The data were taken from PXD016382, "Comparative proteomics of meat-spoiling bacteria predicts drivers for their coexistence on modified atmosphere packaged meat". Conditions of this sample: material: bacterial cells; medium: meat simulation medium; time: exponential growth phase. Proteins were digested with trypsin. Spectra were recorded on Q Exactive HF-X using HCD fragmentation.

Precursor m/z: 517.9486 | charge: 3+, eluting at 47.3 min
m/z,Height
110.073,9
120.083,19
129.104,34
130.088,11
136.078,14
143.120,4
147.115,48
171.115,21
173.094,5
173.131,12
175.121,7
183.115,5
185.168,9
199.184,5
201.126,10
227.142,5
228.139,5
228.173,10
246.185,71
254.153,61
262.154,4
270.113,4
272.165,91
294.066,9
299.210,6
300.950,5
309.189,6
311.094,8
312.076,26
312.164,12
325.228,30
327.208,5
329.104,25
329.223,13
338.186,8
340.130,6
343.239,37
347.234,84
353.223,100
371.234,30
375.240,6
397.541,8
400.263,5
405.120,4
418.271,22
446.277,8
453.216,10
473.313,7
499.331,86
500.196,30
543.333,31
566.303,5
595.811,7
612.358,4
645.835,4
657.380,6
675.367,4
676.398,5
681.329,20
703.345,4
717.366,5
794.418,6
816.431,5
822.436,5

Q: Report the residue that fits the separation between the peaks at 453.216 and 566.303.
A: The step is 113.087; leucine or isoleucine (L/I) has residue mass 113.084 and matches it.

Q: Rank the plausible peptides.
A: DSHIIDITNPALSR
Confidence in the match: confident

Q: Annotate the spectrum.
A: 175.12 = y1+; 262.15 = y2+; 375.24 = y3+; 446.28 = y4+; 543.33 = y5+; 272.17 = y5++; 657.38 = y6+; 340.13 = b3+; 453.22 = b4+; 566.30 = b5+; 681.33 = b6+; 794.42 = b7+; 110.07 = imm H